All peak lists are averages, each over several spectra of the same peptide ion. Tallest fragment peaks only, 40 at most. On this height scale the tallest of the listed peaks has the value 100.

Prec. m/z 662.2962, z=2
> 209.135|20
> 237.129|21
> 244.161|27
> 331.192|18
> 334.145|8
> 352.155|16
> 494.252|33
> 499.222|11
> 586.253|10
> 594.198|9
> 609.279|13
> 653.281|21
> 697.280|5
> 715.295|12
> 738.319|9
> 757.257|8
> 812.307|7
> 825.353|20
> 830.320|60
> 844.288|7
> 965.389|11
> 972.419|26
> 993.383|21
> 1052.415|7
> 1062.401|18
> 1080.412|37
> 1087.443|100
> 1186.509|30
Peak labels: 244.161 (y2 +PK), 331.192 (y3 +S), 494.252 (y4 +Y), 609.279 (y5 +D), 738.319 (y6 +E), 825.353 (y7 +S), 972.419 (y8 +F), 1087.443 (y9 +D), 1186.509 (y10 +V), 237.129 (b2 +HV), 352.155 (b3 +D), 499.222 (b4 +F), 586.253 (b5 +S), 715.295 (b6 +E), 830.320 (b7 +D), 993.383 (b8 +Y), 1080.412 (b9 +S), 334.145 (b3-H2O), 697.280 (b6-H2O), 812.307 (b7-H2O), 1062.401 (b9-H2O), 209.135 (a2), 965.389 (a8), 1052.415 (a9), 653.281 (p-H2O^2)
Putative IDs:
1) HVDFSEDYSPK [0.99]
Modified residues: none; Monoisotopic mass: 1322.5779 Da; Cleavages seen: 9 of 10; Order taken from the database: P10-K11

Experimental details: Sample species: Zea mays. The technique used to fragment the peptides was CID.